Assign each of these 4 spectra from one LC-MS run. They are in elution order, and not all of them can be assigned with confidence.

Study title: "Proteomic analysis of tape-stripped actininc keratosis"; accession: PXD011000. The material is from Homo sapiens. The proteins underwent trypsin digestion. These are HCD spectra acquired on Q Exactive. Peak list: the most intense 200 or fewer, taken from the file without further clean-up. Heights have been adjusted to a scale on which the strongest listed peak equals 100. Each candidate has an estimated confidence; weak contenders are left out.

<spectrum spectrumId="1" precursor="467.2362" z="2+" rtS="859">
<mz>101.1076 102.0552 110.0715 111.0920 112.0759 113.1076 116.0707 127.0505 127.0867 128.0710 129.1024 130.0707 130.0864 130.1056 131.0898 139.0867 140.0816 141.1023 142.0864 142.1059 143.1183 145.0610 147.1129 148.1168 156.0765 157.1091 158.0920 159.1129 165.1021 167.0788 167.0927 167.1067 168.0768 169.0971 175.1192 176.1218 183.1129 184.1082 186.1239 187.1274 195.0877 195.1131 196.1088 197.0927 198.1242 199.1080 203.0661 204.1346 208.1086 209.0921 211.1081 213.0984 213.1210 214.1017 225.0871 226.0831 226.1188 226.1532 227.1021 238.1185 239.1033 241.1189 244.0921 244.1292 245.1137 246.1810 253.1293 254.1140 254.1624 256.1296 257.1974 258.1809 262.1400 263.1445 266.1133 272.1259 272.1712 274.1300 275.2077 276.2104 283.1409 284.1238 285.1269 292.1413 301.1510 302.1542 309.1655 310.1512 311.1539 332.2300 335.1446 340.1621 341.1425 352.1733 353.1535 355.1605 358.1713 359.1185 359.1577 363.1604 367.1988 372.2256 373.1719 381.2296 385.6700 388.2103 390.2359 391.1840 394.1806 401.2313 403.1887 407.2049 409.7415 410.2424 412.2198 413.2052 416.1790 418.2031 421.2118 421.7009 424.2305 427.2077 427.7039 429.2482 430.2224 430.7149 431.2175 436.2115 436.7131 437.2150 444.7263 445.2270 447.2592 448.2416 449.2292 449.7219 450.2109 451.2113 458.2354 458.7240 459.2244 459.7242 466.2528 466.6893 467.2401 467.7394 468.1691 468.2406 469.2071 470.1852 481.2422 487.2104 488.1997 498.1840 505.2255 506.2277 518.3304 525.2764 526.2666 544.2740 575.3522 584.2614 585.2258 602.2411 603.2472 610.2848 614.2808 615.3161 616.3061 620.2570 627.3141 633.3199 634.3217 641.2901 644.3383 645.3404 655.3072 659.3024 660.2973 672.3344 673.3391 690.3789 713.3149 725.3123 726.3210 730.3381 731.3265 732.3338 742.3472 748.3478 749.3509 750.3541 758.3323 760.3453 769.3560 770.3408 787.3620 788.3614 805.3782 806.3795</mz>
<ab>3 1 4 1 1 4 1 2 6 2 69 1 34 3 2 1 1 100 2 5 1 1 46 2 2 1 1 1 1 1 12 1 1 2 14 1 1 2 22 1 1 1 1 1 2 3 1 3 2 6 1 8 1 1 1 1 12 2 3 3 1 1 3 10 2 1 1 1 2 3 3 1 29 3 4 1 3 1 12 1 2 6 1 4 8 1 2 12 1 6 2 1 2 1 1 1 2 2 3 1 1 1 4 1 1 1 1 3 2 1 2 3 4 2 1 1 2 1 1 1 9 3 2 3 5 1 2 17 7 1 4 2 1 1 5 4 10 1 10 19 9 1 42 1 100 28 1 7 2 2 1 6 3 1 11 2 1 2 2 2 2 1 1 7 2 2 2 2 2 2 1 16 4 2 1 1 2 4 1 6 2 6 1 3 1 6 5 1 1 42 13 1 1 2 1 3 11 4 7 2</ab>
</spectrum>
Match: [+57.0215]-KDKNEDK
Confidence in the match: 75%
Alternative assignments: none of these (confidence 25%)
Peak assignments:
* 129.10 = y1-H2O
* 147.11 = y1
* 748.35 = y6
* 130.09 = y1-NH3
* 262.14 = y2
* 186.12 = b1
* 458.72 = prec-NH3^2+
* 633.32 = y5
* 749.35 = y6 iso1
* 505.23 = y4
* 787.36 = b6
* 244.13 = y2-H2O
* 458.24 = prec-H2O^2+
* 459.22 = prec-NH3^2+ iso1
* 301.15 = b2
* 487.21 = y4-H2O
* 730.34 = y6-H2O
* 672.33 = b5
* 284.12 = b2-NH3
* 731.33 = y6-NH3
* 788.36 = b6 iso1
* 634.32 = y5 iso1
* 373.17 = y3-H2O
* 391.18 = y3
* 429.25 = b3
* 130.11 = y1-H2O iso1
* 244.09 = int(NE)
* 101.11 = imm(K)
* 488.20 = y4-NH3
* 263.14 = y2 iso1
* 394.18 = b6^2+
* 245.11 = y2-NH3
* 655.31 = b5-NH3
* 148.12 = y1 iso1
* 359.12 = int(NED)
* 525.28 = b4-H2O
* 673.34 = b5 iso1
* 358.17 = int(DKN)
* 283.14 = b2-H2O
* 506.23 = y4 iso1
* 615.32 = y5-H2O
* 131.09 = y1-NH3 iso1
* 526.27 = b4-NH3
* 187.13 = b1 iso1
* 385.67 = b6-NH3^2+
* 750.35 = y6 iso2
* 302.15 = b2 iso1
* 732.33 = y6-NH3 iso1
* 412.22 = b3-NH3
* 226.08 = int(NE-H2O)
* 459.72 = prec-NH3^2+ iso2
* 102.06 = imm(E)
* 285.13 = b2-NH3 iso1
* 644.34 = a5

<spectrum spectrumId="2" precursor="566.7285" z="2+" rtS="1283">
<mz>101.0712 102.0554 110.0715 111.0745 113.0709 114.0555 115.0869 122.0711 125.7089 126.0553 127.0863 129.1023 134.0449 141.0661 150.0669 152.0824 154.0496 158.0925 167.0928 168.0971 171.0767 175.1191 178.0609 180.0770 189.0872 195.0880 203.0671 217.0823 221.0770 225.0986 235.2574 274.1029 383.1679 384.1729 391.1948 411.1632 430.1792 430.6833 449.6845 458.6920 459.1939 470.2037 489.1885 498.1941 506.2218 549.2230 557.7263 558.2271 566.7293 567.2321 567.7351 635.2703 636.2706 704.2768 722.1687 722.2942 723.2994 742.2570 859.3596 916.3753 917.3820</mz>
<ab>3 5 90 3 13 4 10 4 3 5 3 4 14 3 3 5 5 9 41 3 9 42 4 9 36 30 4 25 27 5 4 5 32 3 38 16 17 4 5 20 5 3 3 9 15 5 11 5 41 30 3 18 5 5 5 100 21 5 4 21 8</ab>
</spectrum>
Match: SEGHSEDSER
Confidence in the match: 99%
Alternative assignments: none
Calculated monoisotopic mass: 1131.4429 Da
Precursor error: -0.4 ppm
Peptide ends: one end was not made by the enzyme
Stretches of unproven order: S1-E2, S8-E9
Peak assignments:
* 722.29 = y6
* 110.07 = imm(H)
* 175.12 = y1
* 566.73 = prec^2+
* 167.09 = int(GH-CO)
* 391.19 = y3
* 189.09 = a2
* 383.17 = a4
* 195.09 = int(GH)
* 567.23 = prec^2+ iso1
* 217.08 = b2
* 916.38 = y8
* 723.30 = y6 iso1
* 458.69 = y8^2+
* 635.27 = y5
* 430.18 = y7^2+
* 411.16 = b4
* 506.22 = y4
* 557.73 = prec-H2O^2+
* 498.19 = b5
* 158.09 = y1-NH3
* 917.38 = y8 iso1
* 558.23 = prec-H2O^2+ iso1
* 742.26 = b7
* 636.27 = y5 iso1
* 459.19 = y8^2+ iso1
* 102.06 = imm(E)
* 225.10 = int(HS)
* 449.68 = y8-H2O^2+
* 704.28 = y6-H2O
* 274.10 = b3
* 203.07 = int(DS)
* 430.68 = y7^2+ iso1
* 859.36 = y7
* 567.74 = prec^2+ iso2
* 168.10 = int(GH-CO) iso1
* 384.17 = a4 iso1
* 489.19 = y4-NH3
* 111.07 = imm(H) iso1

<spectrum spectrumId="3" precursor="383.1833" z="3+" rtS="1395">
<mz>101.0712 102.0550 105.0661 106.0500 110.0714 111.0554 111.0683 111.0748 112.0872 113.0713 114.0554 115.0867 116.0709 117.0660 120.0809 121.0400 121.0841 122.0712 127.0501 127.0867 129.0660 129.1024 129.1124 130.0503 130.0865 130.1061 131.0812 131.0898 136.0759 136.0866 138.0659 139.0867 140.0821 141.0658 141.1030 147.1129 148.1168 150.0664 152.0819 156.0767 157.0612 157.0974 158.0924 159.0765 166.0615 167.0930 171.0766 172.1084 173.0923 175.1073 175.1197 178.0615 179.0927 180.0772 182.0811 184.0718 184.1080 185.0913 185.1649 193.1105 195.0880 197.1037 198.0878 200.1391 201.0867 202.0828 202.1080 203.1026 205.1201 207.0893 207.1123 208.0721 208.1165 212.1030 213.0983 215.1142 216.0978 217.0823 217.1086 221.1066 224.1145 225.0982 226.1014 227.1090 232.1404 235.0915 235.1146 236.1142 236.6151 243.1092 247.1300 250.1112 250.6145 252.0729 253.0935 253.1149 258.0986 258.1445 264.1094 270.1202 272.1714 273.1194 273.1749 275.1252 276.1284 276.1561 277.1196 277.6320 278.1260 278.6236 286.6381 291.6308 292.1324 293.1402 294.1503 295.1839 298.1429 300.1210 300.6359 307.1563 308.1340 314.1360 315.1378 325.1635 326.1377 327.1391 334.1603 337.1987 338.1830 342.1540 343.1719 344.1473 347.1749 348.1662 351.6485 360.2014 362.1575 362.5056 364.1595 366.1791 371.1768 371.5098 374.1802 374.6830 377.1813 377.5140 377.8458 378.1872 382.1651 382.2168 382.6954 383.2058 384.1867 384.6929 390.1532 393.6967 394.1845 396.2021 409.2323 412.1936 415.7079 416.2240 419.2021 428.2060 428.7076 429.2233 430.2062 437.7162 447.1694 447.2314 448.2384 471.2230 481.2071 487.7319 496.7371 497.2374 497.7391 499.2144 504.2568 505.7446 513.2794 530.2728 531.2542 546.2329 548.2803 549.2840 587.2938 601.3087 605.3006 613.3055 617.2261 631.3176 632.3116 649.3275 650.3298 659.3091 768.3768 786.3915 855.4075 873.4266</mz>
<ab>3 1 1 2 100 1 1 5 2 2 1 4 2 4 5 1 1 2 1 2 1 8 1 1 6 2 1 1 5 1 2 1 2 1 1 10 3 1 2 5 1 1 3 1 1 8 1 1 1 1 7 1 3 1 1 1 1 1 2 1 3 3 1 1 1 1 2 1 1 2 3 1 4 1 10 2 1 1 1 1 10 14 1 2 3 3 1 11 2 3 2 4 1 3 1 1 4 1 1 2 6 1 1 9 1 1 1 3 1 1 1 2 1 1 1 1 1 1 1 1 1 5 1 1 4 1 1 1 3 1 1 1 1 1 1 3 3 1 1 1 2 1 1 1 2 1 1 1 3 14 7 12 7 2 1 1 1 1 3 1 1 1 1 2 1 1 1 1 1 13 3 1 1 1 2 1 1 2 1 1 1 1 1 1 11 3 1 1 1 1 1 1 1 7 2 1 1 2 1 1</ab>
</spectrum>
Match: HHSHTTSQGR
Confidence in the match: 99%
Alternative assignments: none
Calculated monoisotopic mass: 1146.5279 Da
Precursor error: +0.2 ppm
Peptide ends: one end was not made by the enzyme
Stretches of unproven order: none
Peak assignments:
* 110.07 = imm(H)
* 225.10 = int(HS)
* 447.23 = y4
* 548.28 = y5
* 275.13 = b2
* 175.12 = y1
* 649.33 = y6
* 111.07 = imm(H) iso1
* 250.11 = b4^2+
* 158.09 = y1-NH3
* 197.10 = int(HS-CO)
* 360.20 = y3
* 549.28 = y5 iso1
* 448.24 = y4 iso1
* 101.07 = imm(Q)
* 362.16 = b3
* 232.14 = y2
* 138.07 = b2^2+
* 291.63 = b5-H2O^2+
* 112.09 = imm(R-NH3)
* 496.74 = y9-H2O^2+
* 247.13 = a2
* 650.33 = y6 iso1
* 207.09 = int(HS-H2O)
* 499.21 = b4
* 377.18 = prec-H2O^3+
* 786.39 = y7
* 428.21 = y8-H2O^2+
* 215.11 = y2-NH3
* 185.09 = int(TT-H2O)
* 377.51 = prec-H2O^3+ iso1
* 300.64 = b5^2+
* 344.15 = b3-H2O
* 768.38 = y7-H2O
* 216.10 = int(SQ)
* 203.10 = int(TT)
* 481.21 = b4-H2O
* 505.74 = y9^2+
* 343.17 = y3-NH3
* 873.43 = y8
* 471.22 = a4
* 292.13 = b5-H2O^2+ iso1
* 226.10 = int(HS) iso1
* 175.11 = int(TT-CO)
* 631.32 = y6-H2O
* 276.13 = b2 iso1
* 531.25 = y5-NH3
* 428.71 = y8-H2O^2+ iso1
* 530.27 = y5-H2O
* 855.41 = y8-H2O
* 632.31 = y6-NH3
* 430.21 = y4-NH3
* 342.15 = b6-H2O^2+
* 497.24 = y9-H2O^2+ iso1
* 334.16 = a3
* 250.61 = b4^2+ iso1
* 273.12 = int(SQG)
* 198.09 = int(SQ-H2O)
* 129.11 = imm(R)
* 377.85 = prec-H2O^3+ iso2
* 497.74 = y9-H2O^2+ iso2
* 325.16 = y6^2+
* 429.22 = y4-H2O
* 393.70 = y7^2+

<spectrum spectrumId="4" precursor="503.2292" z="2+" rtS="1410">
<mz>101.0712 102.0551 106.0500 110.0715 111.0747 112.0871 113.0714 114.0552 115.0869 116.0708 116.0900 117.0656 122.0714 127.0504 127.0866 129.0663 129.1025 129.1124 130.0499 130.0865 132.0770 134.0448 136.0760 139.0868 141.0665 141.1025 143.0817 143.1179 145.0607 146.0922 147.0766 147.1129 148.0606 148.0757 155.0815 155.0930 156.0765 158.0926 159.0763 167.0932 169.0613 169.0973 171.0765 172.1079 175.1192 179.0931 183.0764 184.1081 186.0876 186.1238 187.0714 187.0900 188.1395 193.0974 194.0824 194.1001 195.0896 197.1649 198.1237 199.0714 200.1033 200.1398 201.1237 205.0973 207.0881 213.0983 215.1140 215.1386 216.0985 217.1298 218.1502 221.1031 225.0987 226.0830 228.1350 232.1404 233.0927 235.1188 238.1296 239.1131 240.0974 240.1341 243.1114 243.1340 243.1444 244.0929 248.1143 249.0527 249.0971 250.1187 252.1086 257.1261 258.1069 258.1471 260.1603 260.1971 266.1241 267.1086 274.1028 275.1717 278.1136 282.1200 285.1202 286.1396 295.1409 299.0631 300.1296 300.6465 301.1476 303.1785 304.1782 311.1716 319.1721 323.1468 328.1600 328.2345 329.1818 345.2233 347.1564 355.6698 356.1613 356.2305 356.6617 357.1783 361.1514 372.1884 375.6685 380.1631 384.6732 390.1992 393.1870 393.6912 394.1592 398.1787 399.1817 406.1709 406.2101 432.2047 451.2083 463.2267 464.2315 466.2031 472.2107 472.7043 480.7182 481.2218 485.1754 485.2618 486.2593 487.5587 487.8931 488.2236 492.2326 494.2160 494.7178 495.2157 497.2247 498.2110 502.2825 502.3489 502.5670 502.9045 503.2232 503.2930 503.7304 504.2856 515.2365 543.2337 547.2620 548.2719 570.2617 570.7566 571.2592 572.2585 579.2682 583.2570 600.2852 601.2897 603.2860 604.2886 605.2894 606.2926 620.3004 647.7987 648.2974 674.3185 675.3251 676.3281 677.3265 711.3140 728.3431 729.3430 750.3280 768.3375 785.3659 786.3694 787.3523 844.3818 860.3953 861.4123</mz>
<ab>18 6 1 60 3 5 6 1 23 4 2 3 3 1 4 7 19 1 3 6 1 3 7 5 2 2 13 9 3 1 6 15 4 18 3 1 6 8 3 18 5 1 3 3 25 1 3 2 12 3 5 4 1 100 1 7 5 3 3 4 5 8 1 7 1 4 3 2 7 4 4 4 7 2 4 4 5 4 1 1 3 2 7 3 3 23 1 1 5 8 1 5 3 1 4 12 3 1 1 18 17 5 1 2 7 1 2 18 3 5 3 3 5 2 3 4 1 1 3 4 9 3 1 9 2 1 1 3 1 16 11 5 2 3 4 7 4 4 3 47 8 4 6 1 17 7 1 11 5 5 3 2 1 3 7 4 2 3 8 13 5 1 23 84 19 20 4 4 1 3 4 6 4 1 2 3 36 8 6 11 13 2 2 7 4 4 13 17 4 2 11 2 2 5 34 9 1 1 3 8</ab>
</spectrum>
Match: [+57.0215]-YGQHGSGSR
Confidence in the match: 85%
Alternative assignments: none of these (confidence 15%)
Calculated monoisotopic mass: 1004.4424 Da
Precursor error: +1.4 ppm
Stretches of unproven order: G5-S6, G7-S8
Peak assignments:
* 193.10 = a1
* 110.07 = imm(H)
* 463.23 = y5
* 600.29 = y6
* 785.37 = y8
* 175.12 = y1
* 167.09 = int(HG-CO)
* 300.65 = y6^2+
* 101.07 = imm(Q)
* 278.11 = b2
* 186.09 = int(GQ)
* 393.19 = y8^2+
* 728.34 = y7
* 786.37 = y8 iso1
* 356.16 = y7-NH3^2+
* 601.29 = y6 iso1
* 250.12 = a2
* 464.23 = y5 iso1
* 158.09 = y1-NH3
* 406.17 = b3
* 194.10 = a1 iso1
* 494.72 = prec-NH3^2+
* 136.08 = imm(Y)
* 393.69 = y8^2+ iso1
* 112.09 = imm(R-NH3)
* 768.34 = y8-NH3
* 282.12 = int(HGS)
* 319.17 = y3
* 195.09 = int(HG)
* 495.22 = prec-NH3^2+ iso1
* 187.09 = int(GQ) iso1
* 543.23 = b4
* 515.24 = a4
* 355.67 = y7-H2O^2+
* 301.15 = y6^2+ iso1
* 266.12 = int(QH)
* 117.07 = int(GS-CO)
* 111.07 = imm(H) iso1
* 145.06 = int(GS)
* 583.26 = y6-NH3
* 711.31 = y7-NH3
* 729.34 = y7 iso1
* 323.15 = int(GQH)
* 384.67 = y8-NH3^2+
* 356.66 = y7-NH3^2+ iso1
* 129.11 = imm(R)
* 127.05 = int(GS-H2O)
* 238.13 = int(QH-CO)